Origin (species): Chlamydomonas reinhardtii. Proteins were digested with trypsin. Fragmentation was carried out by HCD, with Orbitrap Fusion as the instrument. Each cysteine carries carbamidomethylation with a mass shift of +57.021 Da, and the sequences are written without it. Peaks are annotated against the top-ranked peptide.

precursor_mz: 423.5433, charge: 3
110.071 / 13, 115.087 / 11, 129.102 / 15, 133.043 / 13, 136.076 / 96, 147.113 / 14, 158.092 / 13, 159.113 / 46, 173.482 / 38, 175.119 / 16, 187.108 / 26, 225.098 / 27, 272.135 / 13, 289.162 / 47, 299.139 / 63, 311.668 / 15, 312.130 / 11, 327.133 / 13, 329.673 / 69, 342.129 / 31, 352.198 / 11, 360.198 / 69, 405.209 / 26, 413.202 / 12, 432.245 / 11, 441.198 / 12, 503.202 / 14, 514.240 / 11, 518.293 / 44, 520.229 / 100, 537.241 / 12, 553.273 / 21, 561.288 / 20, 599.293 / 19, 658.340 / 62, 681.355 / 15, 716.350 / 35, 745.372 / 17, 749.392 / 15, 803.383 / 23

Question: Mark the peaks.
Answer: y1 +R = 175.119, y3 +GG = 289.162, y4 +A = 360.198, y5 +C = 520.229, y7 +PV = 716.350, y8 +S = 803.383, y10++ +SH = 514.240, y12++ +GL = 599.293, b6 = 553.273, b8 +PV = 749.392, y1-NH3 = 158.092, y3-NH3 = 272.135, y5-NH3 = 503.202, internal SHS = 312.130, imm. H = 110.071, imm. C(cam) = 133.043

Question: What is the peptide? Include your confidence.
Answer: AGLSHSPVCAGGR
Certainty: 99%
Probable second peptide in the scan: VSPEDVAK/2 at m/z 422.72, with y1 = 147.113, b2 = 187.108, b4 = 413.202, y4 = 432.245, y5 = 561.288, y6 = 658.340, y7 = 745.372